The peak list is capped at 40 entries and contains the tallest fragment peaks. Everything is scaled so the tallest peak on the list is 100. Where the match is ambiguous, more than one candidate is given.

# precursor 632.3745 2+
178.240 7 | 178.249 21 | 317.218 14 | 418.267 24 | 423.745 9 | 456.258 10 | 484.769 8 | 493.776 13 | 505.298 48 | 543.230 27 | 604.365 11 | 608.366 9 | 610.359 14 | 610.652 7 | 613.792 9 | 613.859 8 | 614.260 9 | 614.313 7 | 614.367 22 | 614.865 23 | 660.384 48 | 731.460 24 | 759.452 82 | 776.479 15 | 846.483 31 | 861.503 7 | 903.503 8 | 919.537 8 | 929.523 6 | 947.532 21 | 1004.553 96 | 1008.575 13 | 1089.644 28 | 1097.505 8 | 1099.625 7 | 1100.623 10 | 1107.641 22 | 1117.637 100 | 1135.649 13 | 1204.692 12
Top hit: RVFSGLVSTGLK
Chance of being right: 99%
Chemical formula: C57H98N16O16 | Theoretical neutral mass: 1262.7347 Da | Precursor error: -0.2 ppm | Matched intensity: 72% | Cleavages seen: 9 of 11 | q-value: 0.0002 | Neutral mass: 1262.734 Da
Fragment annotation: 317.218 -> y3, 418.267 -> y4, 505.298 -> y5, 604.365 -> y6, 861.503 -> y9, 1008.575 -> y10, 1107.641 -> y11, 660.384 -> b6, 759.452 -> b7, 846.483 -> b8, 423.745 -> b8^2, 947.532 -> b9, 1004.553 -> b10, 1117.637 -> b11, 929.523 -> b9-H2O, 493.776 -> b10-H2O^2, 1099.625 -> b11-H2O, 731.460 -> a7, 919.537 -> a9, 1089.644 -> a11, 1100.623 -> b11-H2O 13C

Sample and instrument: The sample was prepared from Homo sapiens. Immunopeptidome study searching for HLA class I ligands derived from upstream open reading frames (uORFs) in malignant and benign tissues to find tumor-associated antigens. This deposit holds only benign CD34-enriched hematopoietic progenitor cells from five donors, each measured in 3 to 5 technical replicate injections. Enzyme: none (no digestion step). The peptide ions were fragmented by CID.